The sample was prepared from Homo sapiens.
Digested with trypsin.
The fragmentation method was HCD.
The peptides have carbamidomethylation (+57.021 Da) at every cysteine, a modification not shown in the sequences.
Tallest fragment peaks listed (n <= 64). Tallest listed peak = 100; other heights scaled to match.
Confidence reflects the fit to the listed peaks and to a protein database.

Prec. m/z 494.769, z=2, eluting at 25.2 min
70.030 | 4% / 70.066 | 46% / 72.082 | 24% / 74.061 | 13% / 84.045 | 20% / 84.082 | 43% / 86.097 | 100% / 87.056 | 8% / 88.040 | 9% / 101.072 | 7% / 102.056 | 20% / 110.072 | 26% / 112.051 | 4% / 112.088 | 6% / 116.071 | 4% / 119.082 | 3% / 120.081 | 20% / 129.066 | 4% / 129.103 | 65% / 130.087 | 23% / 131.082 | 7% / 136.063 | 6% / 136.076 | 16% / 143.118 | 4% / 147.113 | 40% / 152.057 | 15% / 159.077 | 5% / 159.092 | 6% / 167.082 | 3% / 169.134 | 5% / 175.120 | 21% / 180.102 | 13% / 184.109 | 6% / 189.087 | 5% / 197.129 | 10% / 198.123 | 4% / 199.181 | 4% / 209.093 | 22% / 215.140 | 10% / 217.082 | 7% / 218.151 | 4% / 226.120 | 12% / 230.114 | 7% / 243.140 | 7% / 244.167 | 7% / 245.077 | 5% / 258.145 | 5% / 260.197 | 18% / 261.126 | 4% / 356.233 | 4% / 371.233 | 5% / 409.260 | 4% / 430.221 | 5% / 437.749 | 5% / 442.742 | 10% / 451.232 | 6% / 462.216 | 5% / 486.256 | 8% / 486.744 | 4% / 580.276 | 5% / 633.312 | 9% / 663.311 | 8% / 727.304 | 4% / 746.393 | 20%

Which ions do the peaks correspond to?
y1 +K 147.113, y2 +L 260.197, y5 +EDE 633.312, y6 +L 746.393, y7(2+) +K 437.749, b3 +NKL 356.233, y1-H2O 129.103, y1-NH3 130.087, y3-H2O 371.233, b2-NH3 226.120, a1 87.056, parent-NH3(2+) 486.256, immonium E-H2O 84.045, immonium K-NH3 84.082, immonium L/I 86.097, immonium D 88.040, immonium E 102.056

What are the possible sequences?
NKLEDELK (0.99)

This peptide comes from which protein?
Protein ELYS (AHCTF1, Q8WYP5), residues 2169 to 2176.